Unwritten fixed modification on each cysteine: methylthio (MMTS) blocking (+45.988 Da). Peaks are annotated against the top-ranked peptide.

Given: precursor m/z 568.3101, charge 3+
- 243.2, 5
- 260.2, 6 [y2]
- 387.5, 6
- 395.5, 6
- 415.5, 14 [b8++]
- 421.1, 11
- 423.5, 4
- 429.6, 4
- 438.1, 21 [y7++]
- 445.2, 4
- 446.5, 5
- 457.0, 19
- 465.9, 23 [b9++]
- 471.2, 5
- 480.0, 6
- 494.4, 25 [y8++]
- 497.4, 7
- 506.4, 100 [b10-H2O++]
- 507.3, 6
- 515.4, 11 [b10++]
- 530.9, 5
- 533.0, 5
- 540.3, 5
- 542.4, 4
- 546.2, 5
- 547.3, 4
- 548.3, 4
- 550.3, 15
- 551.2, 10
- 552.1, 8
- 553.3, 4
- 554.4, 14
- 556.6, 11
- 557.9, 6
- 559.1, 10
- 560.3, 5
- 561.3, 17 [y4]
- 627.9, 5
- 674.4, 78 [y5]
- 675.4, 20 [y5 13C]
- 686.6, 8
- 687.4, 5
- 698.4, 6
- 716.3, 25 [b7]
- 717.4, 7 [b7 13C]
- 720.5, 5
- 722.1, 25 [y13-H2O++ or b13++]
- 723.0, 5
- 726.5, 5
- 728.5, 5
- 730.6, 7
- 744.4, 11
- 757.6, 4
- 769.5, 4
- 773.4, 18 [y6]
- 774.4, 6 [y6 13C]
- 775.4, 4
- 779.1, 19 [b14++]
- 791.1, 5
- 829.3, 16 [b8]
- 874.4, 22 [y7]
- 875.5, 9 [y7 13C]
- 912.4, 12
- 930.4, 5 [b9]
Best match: LEDTTGVITVIDWIK [probable, 90%]
PTMs: none | Explained intensity: 61% | From protein: Replication protein A C-terminal domain-containing protein (BEMITA_LOCUS5214, A0A9P0A845) | Protein's organism: Bemisia tabaci | Order not fixed by the main ion series: L1-V7, D12-W13

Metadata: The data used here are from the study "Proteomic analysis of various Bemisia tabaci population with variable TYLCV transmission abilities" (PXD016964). The biological source of the sample is Bemisia tabaci. The sample: material: whole adult insects; medium: cotton seedlings. Peptides were generated by digestion with trypsin. Acquisition was done on LTQ Orbitrap Velos. Expect fragment mass errors of up to 0.5 m/z.